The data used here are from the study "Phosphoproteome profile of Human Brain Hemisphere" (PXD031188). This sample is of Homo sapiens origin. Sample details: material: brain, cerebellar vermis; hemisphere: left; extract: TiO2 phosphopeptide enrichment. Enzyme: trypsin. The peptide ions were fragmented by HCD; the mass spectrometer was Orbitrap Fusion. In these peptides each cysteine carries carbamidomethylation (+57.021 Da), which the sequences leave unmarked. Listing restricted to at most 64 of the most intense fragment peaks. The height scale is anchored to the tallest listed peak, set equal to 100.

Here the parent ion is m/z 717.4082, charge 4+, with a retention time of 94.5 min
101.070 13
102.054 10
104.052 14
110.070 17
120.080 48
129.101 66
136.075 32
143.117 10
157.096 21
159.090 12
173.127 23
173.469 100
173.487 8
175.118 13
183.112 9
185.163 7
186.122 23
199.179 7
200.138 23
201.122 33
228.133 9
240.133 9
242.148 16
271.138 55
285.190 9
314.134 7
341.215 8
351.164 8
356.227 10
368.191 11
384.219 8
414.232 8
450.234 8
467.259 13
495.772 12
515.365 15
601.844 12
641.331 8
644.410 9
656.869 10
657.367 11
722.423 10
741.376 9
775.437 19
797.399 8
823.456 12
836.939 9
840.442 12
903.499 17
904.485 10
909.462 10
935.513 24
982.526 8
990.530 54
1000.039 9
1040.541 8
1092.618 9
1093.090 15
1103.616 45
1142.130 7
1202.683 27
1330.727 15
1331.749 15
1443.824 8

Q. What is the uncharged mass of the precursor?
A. 2865.604 Da, which is the difference m/z − 1.00728 multiplied by 4.

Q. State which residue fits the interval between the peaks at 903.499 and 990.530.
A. The match is serine (S): gap 87.031, residue mass 87.032.

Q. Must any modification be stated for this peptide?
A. No, nothing to report.

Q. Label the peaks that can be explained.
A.
mz,ion
175.118,y1
515.365,y4
644.410,y5
775.437,y6
903.499,y7
990.530,y8
495.772,y8^2
1103.616,y9
1202.683,y10
601.844,y10^2
1330.727,y11
1443.824,y12
722.423,y12^2
935.513,y16^2
1000.039,y17^2
1142.130,y20^2
157.096,b2
271.138,b3
384.219,b4
656.869,y11-H2O^2
657.367,y11-NH3^2
467.259,b5-H2O
129.101,a2
356.227,a4
173.127,internal TV-CO
183.112,internal TV-H2O
186.122,internal GK
200.138,internal NL-CO
201.122,internal TV
228.133,internal NL
242.148,internal LQ
285.190,internal VGK
314.134,internal PES
341.215,internal LQV
414.232,internal VGKE
101.070,Q immonium
102.054,E immonium
104.052,M immonium

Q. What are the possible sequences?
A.
1. VGNLTVVGKEPESILQVLSQMEKIVR: secure, 99%

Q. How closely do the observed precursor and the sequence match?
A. The calculated value is m/z 717.4072, and the resulting error is +1.4 ppm.